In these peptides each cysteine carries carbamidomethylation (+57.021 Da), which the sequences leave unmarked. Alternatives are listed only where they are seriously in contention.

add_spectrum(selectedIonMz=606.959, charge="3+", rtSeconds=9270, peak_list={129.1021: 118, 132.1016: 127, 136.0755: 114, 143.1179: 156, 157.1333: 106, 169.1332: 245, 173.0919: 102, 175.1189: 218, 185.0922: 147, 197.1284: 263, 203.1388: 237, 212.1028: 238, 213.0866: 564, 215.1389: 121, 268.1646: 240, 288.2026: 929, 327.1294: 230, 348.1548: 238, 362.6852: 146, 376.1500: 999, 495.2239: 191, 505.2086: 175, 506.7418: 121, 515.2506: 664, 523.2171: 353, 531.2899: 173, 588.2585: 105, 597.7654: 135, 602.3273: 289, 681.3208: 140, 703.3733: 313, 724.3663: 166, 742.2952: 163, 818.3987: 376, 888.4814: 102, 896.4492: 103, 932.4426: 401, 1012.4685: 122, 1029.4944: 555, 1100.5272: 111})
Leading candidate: (+26)-EGYFPVAPNDTAQDIR - high
Monoisotopic mass: 1817.8584 Da | Share of listed intensity explained: 81% | Bonds covered: 12 of 15 | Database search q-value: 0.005 | Precursor neutral mass: 1817.855 Da
Annotated peaks:
| m/z | ion |
|---|---|
| 175.1189 | y1 |
| 288.2026 | y2 |
| 531.2899 | y4 |
| 602.3273 | y5 |
| 703.3733 | y6 |
| 818.3987 | y7 |
| 932.4426 | y8 |
| 1029.4944 | y9 |
| 515.2506 | y9++ |
| 1100.5272 | y10 |
| 213.0866 | b2 |
| 376.1500 | b3 |
| 523.2171 | b4 |
| 1012.4685 | y9-NH3 |
| 506.7418 | y9-NH3++ |
| 505.2086 | b4-H2O |
| 185.0922 | a2 |
| 348.1548 | a3 |
| 495.2239 | a4 |
| 169.1332 | internal PV-CO |
| 173.0919 | internal TA |
| 197.1284 | internal PV |
| 212.1028 | internal PN |
| 268.1646 | internal PVA |
| 327.1294 | internal PND |
| 136.0755 | immonium Y |

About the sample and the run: For digestion, trypsin was used. Mass spectrometer Q Exactive, fragmentation HCD.